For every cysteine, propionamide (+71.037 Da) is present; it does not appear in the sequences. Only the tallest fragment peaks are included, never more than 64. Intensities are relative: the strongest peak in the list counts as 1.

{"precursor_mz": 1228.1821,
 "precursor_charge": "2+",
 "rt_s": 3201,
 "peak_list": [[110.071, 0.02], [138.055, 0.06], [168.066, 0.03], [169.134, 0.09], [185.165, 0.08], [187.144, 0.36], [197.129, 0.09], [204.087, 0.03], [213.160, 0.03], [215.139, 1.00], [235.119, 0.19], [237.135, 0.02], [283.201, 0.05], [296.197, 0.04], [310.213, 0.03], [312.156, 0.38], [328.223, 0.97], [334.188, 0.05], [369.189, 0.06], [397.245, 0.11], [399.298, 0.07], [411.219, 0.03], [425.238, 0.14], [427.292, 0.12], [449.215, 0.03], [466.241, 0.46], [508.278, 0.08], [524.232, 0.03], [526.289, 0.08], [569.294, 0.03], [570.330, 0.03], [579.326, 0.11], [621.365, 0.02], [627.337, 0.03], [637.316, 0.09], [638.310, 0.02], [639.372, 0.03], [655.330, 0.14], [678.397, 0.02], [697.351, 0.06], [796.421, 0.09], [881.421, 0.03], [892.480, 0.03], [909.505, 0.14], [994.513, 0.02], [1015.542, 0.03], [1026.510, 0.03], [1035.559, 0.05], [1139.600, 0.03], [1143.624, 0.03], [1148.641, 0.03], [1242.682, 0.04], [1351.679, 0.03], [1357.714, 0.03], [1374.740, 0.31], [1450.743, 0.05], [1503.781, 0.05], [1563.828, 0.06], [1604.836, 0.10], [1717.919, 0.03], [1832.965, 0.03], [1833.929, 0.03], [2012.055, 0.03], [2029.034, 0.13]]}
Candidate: TILVPVDITEPELTQQVIPHVN
Confidence in the match: 99%
Modifications: none
Formula: C111H183N27O35
Intensity explained: 77%
Cleavages seen: 13 of 21
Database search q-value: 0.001
Measured neutral mass: 2454.350 Da
Peptide ends: one end was not made by the enzyme
Order taken from the database: T1-I2, P5-D7, P11-E12, T14-Q16, H20-N22
Matched peaks: 369.189 [y3+ +HVN] | 466.241 [y4+ +P] | 579.326 [y5+ +I] | 678.397 [y6+ +V] | 1035.559 [y9+ +TQQ] | 1148.641 [y10+ +L] | 1374.740 [y12+ +PE] | 1503.781 [y13+ +E] | 1604.836 [y14+ +T] | 1717.919 [y15+ +I] | 215.139 [b2+ +TI] | 328.223 [b3+ +L] | 427.292 [b4+ +V] | 449.215 [y4-NH3+] | 1357.714 [y12-NH3+] | 197.129 [b2-H2O+] | 310.213 [b3-H2O+] | 187.144 [a2+] | 399.298 [a4+] | 185.165 [internal LV-CO] | 213.160 [internal LV] | 235.119 [internal PH] | 237.135 [internal HV] | 296.197 [internal VPV] | 312.156 [internal PVD] | 334.188 [internal PHV] | 425.238 [internal PVDI] | 526.289 [internal PVDIT] | 569.294 [internal PELTQ] | 655.330 [internal PVDITE] | 697.351 [internal PELTQQ] | 110.071 [imm. H]

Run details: Enzyme: trypsin. Tandem mass spectra were obtained on Q Exactive.